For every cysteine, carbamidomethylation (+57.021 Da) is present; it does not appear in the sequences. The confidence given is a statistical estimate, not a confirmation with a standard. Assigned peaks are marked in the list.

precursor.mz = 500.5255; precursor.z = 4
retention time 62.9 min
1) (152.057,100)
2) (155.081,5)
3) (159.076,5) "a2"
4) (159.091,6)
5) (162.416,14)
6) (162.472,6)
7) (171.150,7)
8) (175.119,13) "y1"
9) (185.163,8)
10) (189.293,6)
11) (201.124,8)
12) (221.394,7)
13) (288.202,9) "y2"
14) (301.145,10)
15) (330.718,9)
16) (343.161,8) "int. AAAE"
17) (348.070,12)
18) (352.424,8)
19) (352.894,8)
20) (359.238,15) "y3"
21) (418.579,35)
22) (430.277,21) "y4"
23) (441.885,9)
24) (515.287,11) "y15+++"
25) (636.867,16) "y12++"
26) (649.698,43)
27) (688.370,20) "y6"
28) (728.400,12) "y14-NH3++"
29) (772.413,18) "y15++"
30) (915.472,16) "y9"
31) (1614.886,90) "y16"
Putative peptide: EGVVAAAEKTKAGVEEAALR, strong, 90%
Modified residues: none
Error: -0.8 ppm
Bonds covered: 9 of 19
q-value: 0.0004
Observed mass: 1998.073 Da
Order not fixed by the main ion series: E1-V4, A6-E8, K9-K11, A12-V14

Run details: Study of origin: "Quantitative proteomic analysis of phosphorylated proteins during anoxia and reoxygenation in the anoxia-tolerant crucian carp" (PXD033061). Sample origin: Carassius carassius. Proteolytic enzyme: trypsin. Measurements were performed with Q Exactive as the instrument.